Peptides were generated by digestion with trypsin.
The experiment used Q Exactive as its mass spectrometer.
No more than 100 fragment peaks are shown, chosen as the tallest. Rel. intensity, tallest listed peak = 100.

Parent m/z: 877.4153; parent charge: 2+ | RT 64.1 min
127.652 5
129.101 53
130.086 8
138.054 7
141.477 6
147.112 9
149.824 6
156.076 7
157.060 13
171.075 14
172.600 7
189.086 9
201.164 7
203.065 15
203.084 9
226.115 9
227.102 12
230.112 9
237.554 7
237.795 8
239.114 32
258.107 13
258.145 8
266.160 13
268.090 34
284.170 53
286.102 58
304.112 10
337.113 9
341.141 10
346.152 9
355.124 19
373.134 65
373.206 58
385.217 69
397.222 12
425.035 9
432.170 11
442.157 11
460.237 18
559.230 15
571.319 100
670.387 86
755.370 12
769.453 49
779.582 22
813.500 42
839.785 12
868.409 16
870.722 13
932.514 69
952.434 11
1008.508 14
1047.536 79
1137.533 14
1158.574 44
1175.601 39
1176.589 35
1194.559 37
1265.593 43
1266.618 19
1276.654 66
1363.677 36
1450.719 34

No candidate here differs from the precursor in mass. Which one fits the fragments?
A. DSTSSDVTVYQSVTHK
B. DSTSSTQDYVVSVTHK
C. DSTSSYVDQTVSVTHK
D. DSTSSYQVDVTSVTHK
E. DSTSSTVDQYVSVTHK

B: DSTSSTQDYVVSVTHK.

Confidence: 99%
Fragment ions: y1-H2O (129.10); y1-NH3 (130.09); y1 (147.11); int(ST-H2O) (171.08); int(ST) (189.09); b2 (203.07); int(TQ) (230.11); int(TH) (239.11); y2-H2O (266.16); y2 (284.17); b3-H2O (286.10); b3 (304.11); b4-H2O (373.13); y3 (385.22); int(STQD) (432.17); y5 (571.32); y6 (670.39); y7 (769.45); precursor-H2O(2+) (868.41); y8 (932.51); y9 (1047.54); y10-NH3 (1158.57); y10 (1175.60); y11 (1276.65); y12 (1363.68); y13 (1450.72)